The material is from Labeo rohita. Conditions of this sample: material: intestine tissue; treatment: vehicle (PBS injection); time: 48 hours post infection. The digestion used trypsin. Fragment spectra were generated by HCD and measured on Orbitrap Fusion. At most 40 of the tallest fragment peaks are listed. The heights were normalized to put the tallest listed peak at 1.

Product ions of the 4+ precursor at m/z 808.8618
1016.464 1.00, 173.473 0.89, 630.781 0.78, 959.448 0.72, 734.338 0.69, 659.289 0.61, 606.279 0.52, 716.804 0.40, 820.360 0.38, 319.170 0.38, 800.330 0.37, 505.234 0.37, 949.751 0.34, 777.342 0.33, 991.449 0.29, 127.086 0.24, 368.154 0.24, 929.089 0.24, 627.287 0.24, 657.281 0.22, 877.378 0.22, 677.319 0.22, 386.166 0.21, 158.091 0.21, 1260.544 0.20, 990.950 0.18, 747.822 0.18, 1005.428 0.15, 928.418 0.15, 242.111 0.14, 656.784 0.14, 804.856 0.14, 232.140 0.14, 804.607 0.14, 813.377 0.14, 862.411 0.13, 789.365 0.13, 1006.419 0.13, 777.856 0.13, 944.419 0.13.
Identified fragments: y8+ at 820.360; y9+ +G at 877.378; y10+ +Q at 1005.428; y13++ +P(ox)GH at 656.784; y31+++ at 949.751; b3+ +GPS at 242.111; b5+ +GS at 386.166; b17++ at 747.822; y1-NH3+ at 158.091; y9-CH4SO+ at 813.377; b5-H2O+ at 368.154; a2+ at 127.086; p-NH3++++ at 804.607; y13++ isotope at 657.281; p-NH3++++ isotope at 804.856
Interpretation: GPSGSP(ox)GPDGNKGEP(ox)GAVGAAGAP(ox)GHQGAAGM(ox)P(ox)GER (very low)